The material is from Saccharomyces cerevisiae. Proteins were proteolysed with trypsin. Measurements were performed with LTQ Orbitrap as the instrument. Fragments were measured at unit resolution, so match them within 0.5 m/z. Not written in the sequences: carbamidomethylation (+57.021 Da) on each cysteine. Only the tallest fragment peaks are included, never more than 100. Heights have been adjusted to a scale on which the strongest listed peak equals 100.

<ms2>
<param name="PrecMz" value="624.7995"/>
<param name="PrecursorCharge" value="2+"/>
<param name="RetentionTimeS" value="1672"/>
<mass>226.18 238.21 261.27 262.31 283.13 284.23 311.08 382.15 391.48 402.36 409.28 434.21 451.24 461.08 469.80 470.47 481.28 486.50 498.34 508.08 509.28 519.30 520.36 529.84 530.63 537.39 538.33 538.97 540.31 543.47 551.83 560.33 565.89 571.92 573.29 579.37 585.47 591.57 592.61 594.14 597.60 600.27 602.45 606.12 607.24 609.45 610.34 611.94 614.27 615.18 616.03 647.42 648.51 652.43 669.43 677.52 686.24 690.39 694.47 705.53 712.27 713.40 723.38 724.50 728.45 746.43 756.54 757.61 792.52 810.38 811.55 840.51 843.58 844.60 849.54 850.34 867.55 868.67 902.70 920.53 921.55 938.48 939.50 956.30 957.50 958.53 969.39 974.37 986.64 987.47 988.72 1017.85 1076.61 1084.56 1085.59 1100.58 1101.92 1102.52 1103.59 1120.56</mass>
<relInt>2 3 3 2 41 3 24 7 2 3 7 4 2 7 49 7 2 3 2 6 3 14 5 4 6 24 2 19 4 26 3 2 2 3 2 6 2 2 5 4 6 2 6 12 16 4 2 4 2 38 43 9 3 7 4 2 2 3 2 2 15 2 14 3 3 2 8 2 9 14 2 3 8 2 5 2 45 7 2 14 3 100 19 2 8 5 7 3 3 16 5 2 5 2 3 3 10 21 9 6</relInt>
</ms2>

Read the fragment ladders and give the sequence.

Precursor record: m/z 624.7995 | charge 2+ | neutral mass 1247.584 Da.

y ladder as read from the C-terminus, with water plus a proton (19.018) as the base:
y? 409.28: +390.26 = a gap (residues unknown)
y? 537.39: +128.11 = K/Q
y? 652.43: +115.04 = D
y? 723.38: +70.95 = A
y? 810.38: +87.00 = S
y? 867.55: +57.17 = G
y? 938.48: +70.93 = A
From the last y ion up to MH+: 310.11 = maybe F + Y, or M(+15.99) + Y; order not shown

Take a proton (1.007) as the start and read the b series from the N-terminus:
b2 311.08: +310.07 = maybe F + Y, or M(+15.99) + Y; order not shown
b3 382.15: +71.07 = A
b? 712.27: +330.12 = a gap (residues unknown)
b? 840.51: +128.24 = K/Q
b? 987.47: +146.96 = F
b? 1102.52: +115.05 = D
Last b -> MH+ - H2O (whole peptide): 128.06 = K/Q

So far the sequence reads [gap 310.07]AGSAD(K/Q)FD(K/Q), with masses in place of the unread parts.

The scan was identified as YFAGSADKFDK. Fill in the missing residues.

YF weighs 310.132, for the gap of 310.07.
The peptide's calculated mass is 1247.582 Da.

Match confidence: very high, 99%
Explained peaks:
283.13  a(2)
311.08  b(2)
382.15  b(3)
409.28  y(3)
469.80  y(9)++
519.30  y(4)-H2O
537.39  y(4)
538.33  y(4) 13C
543.47  y(10)++
616.03  precursor-H2O++
652.43  y(5)
712.27  b(7)
713.40  b(7) 13C
723.38  y(6)
724.50  y(6) 13C
810.38  y(7)
811.55  y(7) 13C
840.51  b(8)
867.55  y(8)
868.67  y(8) 13C
920.53  y(9)-H2O
921.55  y(9)-H2O 13C
938.48  y(9)
939.50  y(9) 13C
969.39  b(9)-H2O
987.47  b(9)
1084.56  b(10)-H2O
1102.52  b(10)
1103.59  b(10) 13C